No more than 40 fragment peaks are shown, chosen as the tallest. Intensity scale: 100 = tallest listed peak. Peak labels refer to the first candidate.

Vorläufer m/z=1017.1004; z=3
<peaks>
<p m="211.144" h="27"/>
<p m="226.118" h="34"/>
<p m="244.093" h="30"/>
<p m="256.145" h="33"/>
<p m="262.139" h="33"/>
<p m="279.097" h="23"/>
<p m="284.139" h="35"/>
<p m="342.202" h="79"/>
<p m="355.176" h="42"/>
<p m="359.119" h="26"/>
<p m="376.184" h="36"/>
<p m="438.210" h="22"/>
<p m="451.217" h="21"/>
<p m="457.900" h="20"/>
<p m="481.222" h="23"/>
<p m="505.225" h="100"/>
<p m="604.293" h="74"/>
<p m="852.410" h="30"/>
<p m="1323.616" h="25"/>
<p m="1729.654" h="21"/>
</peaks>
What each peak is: y4 = 505.225, y5 = 604.293, PWA internal = 355.176, y3 = 376.184, PW internal = 284.139, PW-CO internal = 256.145, y2 = 262.139, y7 = 852.410, b2 = 244.093, EDN internal = 359.119, y11 = 1323.616, YD internal = 279.097
Leading candidate: ENPWATAEYDYDAAEDNELTFVENDK (prob. 90%)
Molecular formula: C133H185N31O52; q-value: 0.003; Protein: Actin-binding protein (ABP1, P15891); Observed mass: 3048.279 Da; Residues the ladder does not order: E1-N2, P3-E15, D16-L19, T20-F21, D25-K26

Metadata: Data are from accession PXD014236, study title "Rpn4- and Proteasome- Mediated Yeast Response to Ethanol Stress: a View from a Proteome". Source organism: Saccharomyces cerevisiae. The sample: medium: YPD. The proteins had been digested by trypsin. Spectra were acquired on Q Exactive HF.